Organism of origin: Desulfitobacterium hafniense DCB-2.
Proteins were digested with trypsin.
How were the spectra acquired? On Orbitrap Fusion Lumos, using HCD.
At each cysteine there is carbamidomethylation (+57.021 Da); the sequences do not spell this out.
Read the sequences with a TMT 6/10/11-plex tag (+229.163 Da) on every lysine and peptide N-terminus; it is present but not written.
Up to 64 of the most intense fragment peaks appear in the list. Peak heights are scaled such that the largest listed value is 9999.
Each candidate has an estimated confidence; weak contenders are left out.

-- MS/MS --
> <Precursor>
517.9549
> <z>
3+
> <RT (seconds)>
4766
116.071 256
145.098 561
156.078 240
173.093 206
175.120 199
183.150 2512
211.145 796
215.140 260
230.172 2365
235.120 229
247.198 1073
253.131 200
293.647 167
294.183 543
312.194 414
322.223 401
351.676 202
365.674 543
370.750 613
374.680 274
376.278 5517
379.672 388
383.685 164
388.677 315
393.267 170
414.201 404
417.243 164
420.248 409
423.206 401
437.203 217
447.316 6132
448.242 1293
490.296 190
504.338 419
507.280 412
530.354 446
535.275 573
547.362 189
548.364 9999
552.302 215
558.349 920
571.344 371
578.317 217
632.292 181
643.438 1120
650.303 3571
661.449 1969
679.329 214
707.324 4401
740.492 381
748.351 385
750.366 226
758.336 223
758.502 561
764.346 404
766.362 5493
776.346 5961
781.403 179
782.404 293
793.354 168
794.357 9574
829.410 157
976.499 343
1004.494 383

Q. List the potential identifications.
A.
1. W[Dioxidation]SDGSPLTAK (probable)

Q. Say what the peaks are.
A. 145.098 = internal-TA-CO | 173.093 = internal-TA | 183.150 = internal-PL-CO | 211.145 = internal-PL | 215.140 = internal-LT | 230.172 = whole tag | 294.183 = internal-PLT-H2O | 312.194 = internal-PLT | 322.223 = y4-H2O^2+ | 370.750 = y5-H2O^2+ | 376.278 = y1 | 420.248 = a1 | 447.316 = y2 | 448.242 = b1 | 507.280 = a2 | 530.354 = y3-H2O | 535.275 = b2 | 548.364 = y3 | 632.292 = b3-H2O | 643.438 = y4-H2O | 650.303 = b3 | 661.449 = y4 | 679.329 = a4 | 707.324 = b4 | 740.492 = y5-H2O | 758.502 = y5 | 766.362 = a5 | 776.346 = b5-H2O | 794.357 = b5 | 976.499 = a7 | 1004.494 = b7

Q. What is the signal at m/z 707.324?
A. m/z 707.324: b4, the first 4 residues (WSDG), charge 1+.

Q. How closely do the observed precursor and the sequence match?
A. Theoretical m/z = 517.9521, thus error = +5.3 ppm.

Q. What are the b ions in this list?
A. b1, b2, b3, b4, b5 and b7.